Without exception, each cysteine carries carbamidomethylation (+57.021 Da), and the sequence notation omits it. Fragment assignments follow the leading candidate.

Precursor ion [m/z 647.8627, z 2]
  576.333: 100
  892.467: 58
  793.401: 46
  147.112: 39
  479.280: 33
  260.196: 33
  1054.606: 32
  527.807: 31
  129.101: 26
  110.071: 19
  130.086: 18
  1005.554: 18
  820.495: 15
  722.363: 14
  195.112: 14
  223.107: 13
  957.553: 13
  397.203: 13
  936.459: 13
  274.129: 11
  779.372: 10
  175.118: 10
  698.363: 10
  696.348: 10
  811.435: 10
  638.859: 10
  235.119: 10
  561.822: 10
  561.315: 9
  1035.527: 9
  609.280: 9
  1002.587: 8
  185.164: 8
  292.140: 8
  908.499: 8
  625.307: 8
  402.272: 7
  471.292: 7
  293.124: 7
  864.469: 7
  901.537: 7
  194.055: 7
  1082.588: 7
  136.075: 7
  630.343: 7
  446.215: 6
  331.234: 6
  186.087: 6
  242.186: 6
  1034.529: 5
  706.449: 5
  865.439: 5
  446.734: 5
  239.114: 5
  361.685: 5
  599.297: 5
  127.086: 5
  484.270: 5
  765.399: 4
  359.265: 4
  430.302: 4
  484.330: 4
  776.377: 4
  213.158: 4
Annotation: 147.112 y1 | 260.196 y2 | 359.265 y3 | 430.302 y4 | 706.449 y6 | 820.495 y7 | 957.553 y8 | 479.280 y8++ | 1054.606 y9 | 527.807 y9++ | 576.333 y10++ | 936.459 b8 | 1035.527 b9 | 129.101 y1-H2O | 130.086 y1-NH3 | 242.186 y2-H2O | 223.107 b2-H2O | 638.859 parent-H2O++ | 185.164 int. VI-CO | 195.112 int. PP | 213.158 int. VI | 235.119 int. PH | 446.215 int. PPHN | 609.280 int. PPHNY | 625.307 int. PHNYL | 696.348 int. PHNYLA | 722.363 int. PPHNYL | 110.071 Imm-H | 136.075 Imm-Y
Best candidate: [Acetyl]-TPPHNYLAVIK (confidence 99%)
PTMs: acetylation on the N-terminus | Elemental formula: C61H95N15O16 | Theoretical neutral mass: 1293.7081 Da | Error: +2.1 ppm | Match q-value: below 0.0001 | Precursor neutral mass: 1293.711 Da | Order not fixed by the main ion series: Y6-L7
Another precursor seems to contribute: GPHTSAEVIAALK, charge 2, m/z 647.36; its peaks: 292.140 b3 | 331.234 y3 | 402.272 y4 | 779.372 b8 | 901.537 y9 | 1002.587 y10 | 1034.529 b11

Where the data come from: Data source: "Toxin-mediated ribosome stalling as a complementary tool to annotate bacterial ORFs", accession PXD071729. Biological source: Mycobacterium tuberculosis H37Rv. Proteolytic enzyme: trypsin. Instrument used: Orbitrap Eclipse.